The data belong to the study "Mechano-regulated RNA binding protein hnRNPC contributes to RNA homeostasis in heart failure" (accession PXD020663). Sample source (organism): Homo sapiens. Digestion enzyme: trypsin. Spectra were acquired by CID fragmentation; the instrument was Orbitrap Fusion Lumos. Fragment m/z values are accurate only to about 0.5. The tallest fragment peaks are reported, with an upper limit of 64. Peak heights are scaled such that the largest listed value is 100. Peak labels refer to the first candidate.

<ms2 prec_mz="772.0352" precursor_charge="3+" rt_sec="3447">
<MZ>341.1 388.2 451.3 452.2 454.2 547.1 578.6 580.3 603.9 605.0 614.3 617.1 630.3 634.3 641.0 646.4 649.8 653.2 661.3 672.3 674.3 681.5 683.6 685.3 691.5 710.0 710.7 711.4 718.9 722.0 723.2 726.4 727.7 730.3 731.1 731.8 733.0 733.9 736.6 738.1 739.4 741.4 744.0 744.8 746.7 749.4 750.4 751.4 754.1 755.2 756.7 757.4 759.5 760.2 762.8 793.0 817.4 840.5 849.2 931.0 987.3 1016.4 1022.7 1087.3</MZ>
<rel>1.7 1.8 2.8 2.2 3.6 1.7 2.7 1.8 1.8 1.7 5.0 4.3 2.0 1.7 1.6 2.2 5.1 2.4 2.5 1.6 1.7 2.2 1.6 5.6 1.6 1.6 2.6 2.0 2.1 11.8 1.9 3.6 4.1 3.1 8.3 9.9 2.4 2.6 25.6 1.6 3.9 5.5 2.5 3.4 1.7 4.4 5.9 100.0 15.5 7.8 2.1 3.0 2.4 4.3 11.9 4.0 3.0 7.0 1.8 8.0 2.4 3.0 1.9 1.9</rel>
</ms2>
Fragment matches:
* 454.2 = y4
* 617.1 = y5 +Y
* 730.3 = y6 +L
* 817.4 = y7 +S
* 1016.4 = y9 +AQ
* 741.4 = b4
* 614.3 = b10^2
* 649.8 = b11^2 +A
* 749.4 = b13^2 +AQ
* 931.0 = b16^2 +SLY
Matches:
1. (tmtpro)-YEGSGEDGGAAAQSLYIANH: 90%
Modifications: a TMTpro tag on the N-terminus; Specificity: one end was not made by the enzyme